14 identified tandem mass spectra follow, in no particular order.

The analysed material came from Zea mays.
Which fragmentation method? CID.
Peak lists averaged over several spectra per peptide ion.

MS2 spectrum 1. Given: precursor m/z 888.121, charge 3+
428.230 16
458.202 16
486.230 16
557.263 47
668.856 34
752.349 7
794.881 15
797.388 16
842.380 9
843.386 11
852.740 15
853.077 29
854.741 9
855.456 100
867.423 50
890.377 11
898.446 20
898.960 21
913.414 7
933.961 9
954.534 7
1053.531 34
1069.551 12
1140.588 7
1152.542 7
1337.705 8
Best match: AWEVAPAAAPSSSTPVADVPAENVGIR
Confidence: high, 90%
Also possible: none in contention
PTMs: none
Identified fragments: y8++ = 428.230, b4+ = 486.230, b5+ = 557.263, y13++ = 668.856, y8+ = 855.456, b9+ = 867.423, y18++ = 898.446, y18++ 13C = 898.960, y19++ = 933.961, y9+ = 954.534, y22++ = 1053.531, y10+ = 1069.551, y11+ = 1140.588

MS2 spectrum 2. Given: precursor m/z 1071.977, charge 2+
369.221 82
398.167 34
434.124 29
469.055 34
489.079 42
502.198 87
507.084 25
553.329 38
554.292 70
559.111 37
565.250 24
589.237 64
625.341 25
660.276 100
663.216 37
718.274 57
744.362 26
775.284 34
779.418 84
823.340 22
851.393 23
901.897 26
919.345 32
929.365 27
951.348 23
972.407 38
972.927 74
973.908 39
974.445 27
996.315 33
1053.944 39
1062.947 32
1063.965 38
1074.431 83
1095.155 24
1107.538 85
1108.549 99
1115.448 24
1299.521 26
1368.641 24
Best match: AQAAC(+57.02)SADSSSPSSGPGAGQPPR
Confidence: high, 90%
Also possible: none in contention
PTMs: carbamidomethylation on C5
Identified fragments: y3+ = 369.221, internal C(+57.02)SAD = 434.124, b5+ = 502.198, y5+ = 554.292, b6+ = 589.237, y6+ = 625.341, b7+ = 660.276, b8+ = 775.284, y8+ = 779.418, y21++ = 972.407, precursor-H2O++ = 1062.947, y12+ = 1107.538, y12+ 13C = 1108.549, b12-H2O+ = 1115.448, y15+ = 1368.641

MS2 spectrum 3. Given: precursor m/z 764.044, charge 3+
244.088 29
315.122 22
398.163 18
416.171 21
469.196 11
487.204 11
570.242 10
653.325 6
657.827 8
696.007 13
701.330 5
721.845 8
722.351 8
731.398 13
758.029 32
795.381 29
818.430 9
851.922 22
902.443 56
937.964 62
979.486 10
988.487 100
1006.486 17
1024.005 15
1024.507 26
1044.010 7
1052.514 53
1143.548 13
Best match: DAGATATLFEVAHGMSPWSLTK
Confidence: very high, 99%
Also possible: none in contention
PTMs: none
Identified fragments: b3+ = 244.088, b4+ = 315.122, b5-H2O+ = 398.163, b5+ = 416.171, b6-H2O+ = 469.196, b6+ = 487.204, b7-H2O+ = 570.242, b8+ = 701.330, y13++ = 721.845, y13++ 13C = 722.351, y6+ = 731.398, precursor-H2O+++ = 758.029, y14++ = 795.381, y7+ = 818.430, y15++ = 851.922, y16++ = 902.443, y17++ = 937.964, y18-H2O++ = 979.486, y18++ = 988.487, y9+ = 1006.486, y19++ = 1024.005, y19++ 13C = 1024.507, y20-NH3++ = 1044.010, y20++ = 1052.514, y10+ = 1143.548

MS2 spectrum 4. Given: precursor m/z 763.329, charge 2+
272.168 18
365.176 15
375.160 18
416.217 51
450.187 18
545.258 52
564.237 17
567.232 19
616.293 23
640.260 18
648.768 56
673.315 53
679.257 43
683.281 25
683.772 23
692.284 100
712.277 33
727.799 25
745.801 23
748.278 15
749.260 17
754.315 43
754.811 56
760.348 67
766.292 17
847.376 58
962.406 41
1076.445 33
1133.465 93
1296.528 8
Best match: AASYGNDSSGAEGSPR
Confidence: very high, 99%
Also possible: none in contention
PTMs: none
Identified fragments: y2+ = 272.168, b4-H2O+ = 375.160, y4+ = 416.217, b5+ = 450.187, y5+ = 545.258, b6+ = 564.237, y12++ = 567.232, y6+ = 616.293, y13-NH3++ = 640.260, y13++ = 648.768, y7+ = 673.315, b7+ = 679.257, y14-H2O++ = 683.281, y14-NH3++ = 683.772, y14++ = 692.284, y15++ = 727.799, b8-H2O+ = 748.278, b8-NH3+ = 749.260, precursor-H2O++ = 754.315, precursor-NH3++ = 754.811, y8+ = 760.348, b8+ = 766.292, y9+ = 847.376, y10+ = 962.406, y11+ = 1076.445, y12+ = 1133.465, y13+ = 1296.528

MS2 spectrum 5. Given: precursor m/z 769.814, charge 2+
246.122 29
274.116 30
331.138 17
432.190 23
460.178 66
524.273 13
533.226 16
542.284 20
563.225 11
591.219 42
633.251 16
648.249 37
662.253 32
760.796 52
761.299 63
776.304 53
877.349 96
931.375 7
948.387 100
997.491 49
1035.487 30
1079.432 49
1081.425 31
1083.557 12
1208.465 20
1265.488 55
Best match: C(+57.02)LGEMATQDDENR
Confidence: very high, 99%
Also possible: none in contention
PTMs: carbamidomethylation on C1
Identified fragments: a2+ = 246.122, b2+ = 274.116, b3+ = 331.138, a4+ = 432.190, b4+ = 460.178, y4+ = 533.226, a5+ = 563.225, b5+ = 591.219, y11++ = 633.251, y5+ = 648.249, b6+ = 662.253, precursor-H2O++ = 760.796, precursor-H2O++ 13C = 761.299, y6+ = 776.304, y7+ = 877.349, y8+ = 948.387, y9+ = 1079.432, y10+ = 1208.465, y11+ = 1265.488

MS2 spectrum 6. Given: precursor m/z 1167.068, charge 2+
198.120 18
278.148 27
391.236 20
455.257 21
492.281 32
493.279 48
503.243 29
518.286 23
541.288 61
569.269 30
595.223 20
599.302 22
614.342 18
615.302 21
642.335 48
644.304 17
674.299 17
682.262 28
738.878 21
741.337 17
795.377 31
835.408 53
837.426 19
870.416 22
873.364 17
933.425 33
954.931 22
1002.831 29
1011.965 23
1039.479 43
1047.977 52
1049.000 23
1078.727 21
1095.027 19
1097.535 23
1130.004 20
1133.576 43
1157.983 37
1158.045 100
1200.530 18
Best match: AALGLDTNNSNEGQLDDLTIMK
Confidence: high, 90%
Also possible: none in contention
PTMs: none
Identified fragments: y2+ = 278.148, y3+ = 391.236, y4+ = 492.281, b6+ = 541.288, a7+ = 614.342, b7+ = 642.335, y7+ = 835.408, b9+ = 870.416, y19++ = 1039.479, y10+ = 1133.576, precursor-H2O++ = 1158.045, b12+ = 1200.530

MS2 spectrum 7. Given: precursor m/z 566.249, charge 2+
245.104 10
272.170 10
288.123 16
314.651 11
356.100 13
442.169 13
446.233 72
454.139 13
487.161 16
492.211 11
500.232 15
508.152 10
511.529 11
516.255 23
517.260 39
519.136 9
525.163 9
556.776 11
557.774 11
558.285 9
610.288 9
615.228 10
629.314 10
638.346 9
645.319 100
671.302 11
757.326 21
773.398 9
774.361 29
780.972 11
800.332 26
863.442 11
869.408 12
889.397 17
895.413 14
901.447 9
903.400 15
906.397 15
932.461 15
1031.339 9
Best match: (+42.01)-ADEEQAPSSR
Confidence: very high, 99%
Also possible: none in contention
PTMs: acetylation on the N-terminus
Identified fragments: y6-NH3++ = 314.651, y4+ = 446.233, b4+ = 487.161, y5-NH3+ = 500.232, y5+ = 517.260, b5+ = 615.228, y6+ = 645.319, y7-NH3+ = 757.326, y7+ = 774.361, y8+ = 903.400

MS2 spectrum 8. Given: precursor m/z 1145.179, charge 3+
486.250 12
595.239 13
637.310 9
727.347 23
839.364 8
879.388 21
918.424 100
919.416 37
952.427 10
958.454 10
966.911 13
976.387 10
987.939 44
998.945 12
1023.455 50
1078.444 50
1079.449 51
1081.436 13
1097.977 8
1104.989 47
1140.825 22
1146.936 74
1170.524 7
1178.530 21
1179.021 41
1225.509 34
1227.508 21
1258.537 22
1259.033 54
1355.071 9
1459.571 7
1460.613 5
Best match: AIEDANIPHTYVSANC(+57.02)FAAYFC(+57.02)PNLC(+57.02)QMR
Confidence: high, 90%
Also possible: none in contention
PTMs: carbamidomethylation on C16, carbamidomethylation on C22 and carbamidomethylation on C26
Identified fragments: b7+ = 727.347, y13++ = 839.364, y7+ = 918.424, y7+ 13C = 919.416, b17++ = 952.427, y15++ = 976.387, b18++ = 987.939, b19++ = 1023.455, y8+ = 1078.444, y8+ 13C = 1079.449, b20++ = 1104.989, b21++ = 1178.530, b21++ 13C = 1179.021, y9+ = 1225.509, b22++ = 1258.537, b22++ 13C = 1259.033, b24-H2O++ = 1355.071, y11+ = 1459.571

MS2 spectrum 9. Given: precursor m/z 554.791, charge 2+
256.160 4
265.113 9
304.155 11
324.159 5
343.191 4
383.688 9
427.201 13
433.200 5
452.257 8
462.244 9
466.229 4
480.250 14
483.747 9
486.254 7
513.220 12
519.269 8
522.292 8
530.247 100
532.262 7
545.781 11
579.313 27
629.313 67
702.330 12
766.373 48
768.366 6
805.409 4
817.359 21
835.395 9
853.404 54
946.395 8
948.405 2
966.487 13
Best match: AALSHVPEER
Confidence: very high, 99%
Also possible: none in contention
PTMs: none
Identified fragments: b3+ = 256.160, y2+ = 304.155, internal SHV = 324.159, b4+ = 343.191, y6++ = 383.688, y7++ = 427.201, y3+ = 433.200, a5+ = 452.257, b5-H2O+ = 462.244, b5+ = 480.250, y8++ = 483.747, y4-NH3+ = 513.220, y9++ = 519.269, y4+ = 530.247, precursor-H2O++ = 545.781, b6+ = 579.313, y5+ = 629.313, y6+ = 766.373, b8+ = 805.409, y7-H2O+ = 835.395, y7+ = 853.404, y8+ = 966.487

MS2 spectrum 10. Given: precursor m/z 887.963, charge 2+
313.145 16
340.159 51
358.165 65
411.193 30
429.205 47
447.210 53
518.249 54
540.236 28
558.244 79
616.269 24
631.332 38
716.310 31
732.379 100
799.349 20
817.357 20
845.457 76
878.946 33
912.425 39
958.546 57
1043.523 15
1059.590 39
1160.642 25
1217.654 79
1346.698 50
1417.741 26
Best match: AGSAAAEGTTIITLAGENK
Confidence: very high, 99%
Also possible: none in contention
PTMs: none
Identified fragments: b5-H2O+ = 340.159, b5+ = 358.165, b6-H2O+ = 411.193, b6+ = 429.205, y4+ = 447.210, y5+ = 518.249, b7-H2O+ = 540.236, b7+ = 558.244, y6+ = 631.332, b9+ = 716.310, y7+ = 732.379, b10-H2O+ = 799.349, b10+ = 817.357, y8+ = 845.457, precursor-H2O++ = 878.946, b11-H2O+ = 912.425, y9+ = 958.546, b12+ = 1043.523, y10+ = 1059.590, y11+ = 1160.642, y12+ = 1217.654, y13+ = 1346.698, y14+ = 1417.741

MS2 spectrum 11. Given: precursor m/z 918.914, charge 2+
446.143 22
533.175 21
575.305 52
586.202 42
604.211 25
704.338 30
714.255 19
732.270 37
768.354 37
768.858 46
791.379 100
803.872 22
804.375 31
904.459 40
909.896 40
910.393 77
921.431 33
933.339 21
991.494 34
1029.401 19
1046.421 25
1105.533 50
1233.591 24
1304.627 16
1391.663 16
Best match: DDAGSSAQNSLSESNNLK
Confidence: very high, 99%
Also possible: none in contention
PTMs: none
Identified fragments: b5+ = 446.143, b6+ = 533.175, y5+ = 575.305, b7-H2O+ = 586.202, b7+ = 604.211, y6+ = 704.338, b8-H2O+ = 714.255, b8+ = 732.270, y15++ = 768.354, y15++ 13C = 768.858, y7+ = 791.379, y16++ = 803.872, y16++ 13C = 804.375, y8+ = 904.459, precursor-H2O++ = 909.896, precursor-NH3++ = 910.393, b10+ = 933.339, y9+ = 991.494, b11-NH3+ = 1029.401, b11+ = 1046.421, y10+ = 1105.533, y11+ = 1233.591, y12+ = 1304.627, y13+ = 1391.663

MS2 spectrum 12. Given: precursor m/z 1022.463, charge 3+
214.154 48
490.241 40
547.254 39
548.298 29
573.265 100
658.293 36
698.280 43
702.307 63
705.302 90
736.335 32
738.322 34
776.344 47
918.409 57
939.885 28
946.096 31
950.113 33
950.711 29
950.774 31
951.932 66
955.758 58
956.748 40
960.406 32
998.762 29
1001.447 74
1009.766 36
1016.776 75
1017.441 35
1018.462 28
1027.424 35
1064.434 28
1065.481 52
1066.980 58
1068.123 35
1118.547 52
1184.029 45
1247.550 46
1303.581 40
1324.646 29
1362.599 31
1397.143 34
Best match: AMAADLESFQTEEAASHSAASALASEEGQR
Confidence: high, 90%
Also possible: none in contention
PTMs: none
Identified fragments: b6+ = 573.265, b7+ = 702.307, y6+ = 705.302, y7+ = 776.344, b9-H2O+ = 918.409, y29+++ = 998.762, y20++ = 1001.447, precursor-NH3+++ = 1016.776, b10+ = 1064.434, y21++ = 1065.481, y11+ = 1118.547, y25++ = 1303.581

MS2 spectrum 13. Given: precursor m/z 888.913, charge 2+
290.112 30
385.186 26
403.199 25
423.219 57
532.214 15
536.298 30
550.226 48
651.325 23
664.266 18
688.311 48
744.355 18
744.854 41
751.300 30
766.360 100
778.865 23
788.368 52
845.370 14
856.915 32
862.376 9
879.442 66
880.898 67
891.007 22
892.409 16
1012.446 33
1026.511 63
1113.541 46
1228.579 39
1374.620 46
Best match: AMSIM(+15.99)NSFIN(+0.98)DIFEK
Confidence: very high, 99%
Also possible: none in contention
PTMs: oxidation on M5 and deamidation on N10
Identified fragments: b3+ = 290.112, b4-H2O+ = 385.186, b4+ = 403.199, y3+ = 423.219, b5-H2O+ = 532.214, y4+ = 536.298, b5+ = 550.226, y5+ = 651.325, b6+ = 664.266, y12++ = 744.355, b7+ = 751.300, y6+ = 766.360, y13-H2O++ = 778.865, precursor-CH4SO++ = 856.915, y7+ = 879.442, y8+ = 1026.511, y9+ = 1113.541, y11+ = 1374.620

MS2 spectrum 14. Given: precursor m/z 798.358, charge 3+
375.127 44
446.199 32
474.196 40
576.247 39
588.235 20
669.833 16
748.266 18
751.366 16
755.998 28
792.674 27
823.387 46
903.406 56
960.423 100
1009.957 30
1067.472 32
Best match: AGMDVNC(+57.02)GSYVQDHGASALQQGK
Confidence: high, 90%
Also possible: none in contention
PTMs: carbamidomethylation on C7
Identified fragments: b4+ = 375.127, a5+ = 446.199, b5+ = 474.196, b6+ = 588.235, y13++ = 669.833, b7+ = 748.266, y14++ = 751.366, precursor-NH3+++ = 792.674, y16++ = 823.387, y17++ = 903.406, y18++ = 960.423, y19++ = 1009.957, y20++ = 1067.472